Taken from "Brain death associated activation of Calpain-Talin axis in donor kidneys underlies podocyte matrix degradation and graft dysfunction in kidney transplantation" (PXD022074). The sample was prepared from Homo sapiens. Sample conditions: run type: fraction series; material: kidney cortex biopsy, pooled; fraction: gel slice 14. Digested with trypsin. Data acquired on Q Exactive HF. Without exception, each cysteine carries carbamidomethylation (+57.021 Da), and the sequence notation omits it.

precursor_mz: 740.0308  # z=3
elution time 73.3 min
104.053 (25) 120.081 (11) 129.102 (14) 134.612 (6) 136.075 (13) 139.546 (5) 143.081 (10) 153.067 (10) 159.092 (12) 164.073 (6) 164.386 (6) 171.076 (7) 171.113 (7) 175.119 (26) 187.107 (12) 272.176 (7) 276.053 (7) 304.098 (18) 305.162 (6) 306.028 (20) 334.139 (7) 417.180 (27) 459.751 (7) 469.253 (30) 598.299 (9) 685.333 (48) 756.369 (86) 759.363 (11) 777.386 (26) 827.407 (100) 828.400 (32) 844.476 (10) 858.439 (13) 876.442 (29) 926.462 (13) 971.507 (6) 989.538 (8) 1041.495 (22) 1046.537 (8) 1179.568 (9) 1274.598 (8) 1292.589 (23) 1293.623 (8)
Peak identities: y1 +R 175.119; y3 +FF 469.253; y4 +E 598.299; y5 +S 685.333; y6 +A 756.369; y7 +A 827.407; y8 +V 926.462; y9 +D 1041.495; b2 +(ac)-AG 171.076; b3 +Y 334.139; b7 777.386; b8 +V 876.442; b9 +I 989.538; b10 +G 1046.537; y2-NH3 305.162; b2-H2O 153.067; b4-H2O 417.180; b7-H2O 759.363; b8-H2O 858.439; b9-H2O 971.507; b12-H2O 1274.598; a2 143.081; int IG 171.113; int GMD 304.098; immonium M 104.053; immonium F 120.081; immonium Y 136.075
Matches:
  (ac)-AGYTDKVVIGMDVAASEFFR (0.85)
  something else (0.15)
PTMs: acetylation on the N-terminus | Calculated mass: 2217.0776 Da | Precursor mass error: -3.2 ppm | Share of listed intensity explained: 76% | Backbone bonds with an ion: 14 of 19 | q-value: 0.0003 | From protein: Alpha-enolase (ENO1, P06733) | Residues the ladder does not order: A1-G2, T4-V7